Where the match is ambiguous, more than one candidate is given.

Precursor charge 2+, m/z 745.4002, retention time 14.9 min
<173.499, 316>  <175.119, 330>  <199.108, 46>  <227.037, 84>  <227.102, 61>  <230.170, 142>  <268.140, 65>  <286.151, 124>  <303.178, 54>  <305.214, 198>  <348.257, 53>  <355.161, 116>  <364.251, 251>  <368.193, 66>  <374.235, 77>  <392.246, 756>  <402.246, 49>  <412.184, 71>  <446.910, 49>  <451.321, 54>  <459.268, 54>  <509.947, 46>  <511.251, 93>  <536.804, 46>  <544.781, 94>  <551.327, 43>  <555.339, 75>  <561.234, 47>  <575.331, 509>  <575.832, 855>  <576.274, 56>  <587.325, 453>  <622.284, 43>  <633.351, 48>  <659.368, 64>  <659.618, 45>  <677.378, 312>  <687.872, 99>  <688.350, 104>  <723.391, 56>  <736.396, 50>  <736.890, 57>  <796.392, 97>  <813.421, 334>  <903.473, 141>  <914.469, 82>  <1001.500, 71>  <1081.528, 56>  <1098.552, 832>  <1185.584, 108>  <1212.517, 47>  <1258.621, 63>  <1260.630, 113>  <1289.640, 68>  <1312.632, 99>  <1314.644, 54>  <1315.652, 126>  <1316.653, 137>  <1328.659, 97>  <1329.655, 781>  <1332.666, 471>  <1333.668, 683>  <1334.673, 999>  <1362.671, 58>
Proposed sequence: [TMTpro]-SPSTPEQGVQR (prob. 99%)
PTMs: a TMTpro tag on the N-terminus; Molecular formula: C56[13C]7H105N17[15N]2O22; Calculated mass: 1488.7857 Da; Error: +0.1 ppm; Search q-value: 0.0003
Annotated peaks: 175.119 [y1]; 303.178 [y2]; 402.246 [y3]; 459.268 [y4]; 587.325 [y5]; 813.421 [y7]; 914.469 [y8]; 1001.500 [y9]; 1098.552 [y10]; 392.246 [b1]; 677.378 [b4]; 903.473 [b6]; 286.151 [y2-NH3]; 796.392 [y7-NH3]; 1081.528 [y10-NH3]; 659.368 [b4-H2O]; 364.251 [a1]; 736.396 [precursor-H2O 2+]; 736.890 [precursor-NH3 2+]; 355.161 [internal PEQ]; 412.184 [internal PEQG]; 511.251 [internal PEQGV]; 305.214 [cleaved tag]

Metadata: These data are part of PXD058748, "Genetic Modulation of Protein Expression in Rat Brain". Sample: Rattus norvegicus. Sample conditions: material: whole brain. Digestion was done with trypsin. Recorded with HCD fragmentation (instrument: Orbitrap Fusion).